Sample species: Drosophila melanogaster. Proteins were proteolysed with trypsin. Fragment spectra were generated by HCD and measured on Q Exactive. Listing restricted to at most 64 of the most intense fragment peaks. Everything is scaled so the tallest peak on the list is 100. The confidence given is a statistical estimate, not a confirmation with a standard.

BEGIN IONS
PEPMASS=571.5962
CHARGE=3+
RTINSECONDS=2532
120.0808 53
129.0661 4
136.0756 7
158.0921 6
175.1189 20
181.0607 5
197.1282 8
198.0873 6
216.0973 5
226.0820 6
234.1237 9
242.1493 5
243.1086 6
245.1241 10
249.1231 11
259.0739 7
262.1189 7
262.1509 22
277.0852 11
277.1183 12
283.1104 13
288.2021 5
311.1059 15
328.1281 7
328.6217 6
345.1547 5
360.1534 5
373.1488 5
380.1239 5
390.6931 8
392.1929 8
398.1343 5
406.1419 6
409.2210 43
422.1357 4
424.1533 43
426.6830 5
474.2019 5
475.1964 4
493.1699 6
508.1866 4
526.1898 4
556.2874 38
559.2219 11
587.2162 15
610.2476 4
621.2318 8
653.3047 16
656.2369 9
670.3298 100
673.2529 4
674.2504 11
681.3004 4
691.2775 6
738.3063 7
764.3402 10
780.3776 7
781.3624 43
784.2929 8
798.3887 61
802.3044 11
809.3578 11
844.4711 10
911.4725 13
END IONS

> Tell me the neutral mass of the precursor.
A neutral mass of 1711.767 Da follows from (m/z − 1.00728) × 3.

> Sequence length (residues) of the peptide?
Residues: 13.

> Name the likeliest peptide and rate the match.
{"FEM(ox)YSQIQNFFSR": "99%"}

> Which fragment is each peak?
y1 = 175.1189 | y2 = 262.1509 | y3 = 409.2210 | y4 = 556.2874 | y5 = 670.3298 | y6 = 798.3887 | y7 = 911.4725 | b2 = 277.1183 | b3 = 424.1533 | b4 = 587.2162 | b5 = 674.2504 | b6 = 802.3044 | y1-NH3 = 158.0921 | y2-NH3 = 245.1241 | y3-NH3 = 392.1929 | y5-NH3 = 653.3047 | y6-H2O = 780.3776 | y6-NH3 = 781.3624 | y6-H2O++ = 390.6931 | b3-CH4SO = 360.1534 | b3-H2O = 406.1419 | b5-CH4SO = 610.2476 | b5-H2O = 656.2369 | b6-CH4SO = 738.3063 | b6-H2O = 784.2929 | a2 = 249.1231 | a4 = 559.2219 | SQ-H2O internal = 198.0873 | SQ internal = 216.0973 | NF-CO internal = 234.1237 | QI internal = 242.1493 | QN internal = 243.1086 | EM(ox)-H2O internal = 259.0739 | NF internal = 262.1189 | EM(ox) internal = 277.0852 | M(ox)Y-CO internal = 283.1104 | M(ox)Y internal = 311.1059 | immonium F = 120.0808 | immonium Y = 136.0756

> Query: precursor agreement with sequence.
That is an error of +0.2 ppm, since the calculated m/z is 571.5961.

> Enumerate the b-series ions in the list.
b2, b3, b4, b5 and b6.